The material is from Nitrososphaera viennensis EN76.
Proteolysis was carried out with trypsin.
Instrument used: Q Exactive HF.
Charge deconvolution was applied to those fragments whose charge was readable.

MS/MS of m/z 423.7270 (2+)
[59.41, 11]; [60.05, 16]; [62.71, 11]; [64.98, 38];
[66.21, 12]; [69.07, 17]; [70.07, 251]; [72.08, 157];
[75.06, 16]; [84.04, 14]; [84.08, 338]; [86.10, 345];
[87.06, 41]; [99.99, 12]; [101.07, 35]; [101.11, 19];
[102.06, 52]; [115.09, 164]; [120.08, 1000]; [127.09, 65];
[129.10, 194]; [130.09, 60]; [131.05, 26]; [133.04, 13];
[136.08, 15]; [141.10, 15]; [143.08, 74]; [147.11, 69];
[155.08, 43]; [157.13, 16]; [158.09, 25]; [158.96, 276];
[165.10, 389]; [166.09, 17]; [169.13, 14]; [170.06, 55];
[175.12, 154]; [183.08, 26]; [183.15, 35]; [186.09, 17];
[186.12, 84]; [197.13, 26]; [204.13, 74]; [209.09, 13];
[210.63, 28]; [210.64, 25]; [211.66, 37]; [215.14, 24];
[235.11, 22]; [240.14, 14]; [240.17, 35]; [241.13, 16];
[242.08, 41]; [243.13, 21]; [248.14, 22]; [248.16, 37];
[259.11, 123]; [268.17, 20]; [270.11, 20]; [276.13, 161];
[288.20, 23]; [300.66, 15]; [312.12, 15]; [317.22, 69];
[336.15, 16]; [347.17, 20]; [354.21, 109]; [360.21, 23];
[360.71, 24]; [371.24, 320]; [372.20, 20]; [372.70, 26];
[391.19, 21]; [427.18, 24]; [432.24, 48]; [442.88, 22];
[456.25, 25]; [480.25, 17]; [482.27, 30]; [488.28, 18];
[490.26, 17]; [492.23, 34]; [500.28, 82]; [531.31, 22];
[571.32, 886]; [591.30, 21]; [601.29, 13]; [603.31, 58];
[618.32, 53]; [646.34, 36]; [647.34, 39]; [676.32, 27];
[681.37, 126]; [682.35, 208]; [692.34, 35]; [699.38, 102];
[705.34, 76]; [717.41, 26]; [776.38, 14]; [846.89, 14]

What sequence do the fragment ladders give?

Converting the precursor at m/z 423.7270 (2+) to neutral mass gives 845.439 Da.

y-ion series, C-terminus onward, starting at 19.018 (water plus a proton):
y1 175.12: +156.10 = R
y3 371.24: +196.12 = maybe P + V; order not shown
y4 500.28: +129.04 = E
y5 571.32: +71.04 = A
y6 699.38: +128.06 = Q
How far from the last y ion to MH+? 147.07 = F

Reading from the N-terminal end, the b series starts at a proton (1.007):
b2 276.13: +275.12 = maybe F + Q, or K + M(+15.99); order not shown
b3 347.17: +71.04 = A

Result: FQAE(196.12 Da)R, incomplete where a mass is shown.

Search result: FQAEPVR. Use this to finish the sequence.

196.12: PV, 196.121 by calculation
The peptide's calculated mass is 845.440 Da.

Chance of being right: 99%
Labelled peaks: immonium P 70.07, immonium V 72.08, immonium E-H2O 84.04, immonium Q 101.07, immonium E 102.06, immonium F 120.08, y1-NH3 158.09, internal PV-CO 169.13, y1 175.12, internal PV 197.13, a2 248.14, b2-NH3 259.11, b2 276.13, b3 347.17, y3-NH3 354.21, y3 371.24, y4-H2O 482.27, y4 500.28, y5 571.32, y6-H2O 681.37, y6-NH3 682.35, y6 699.38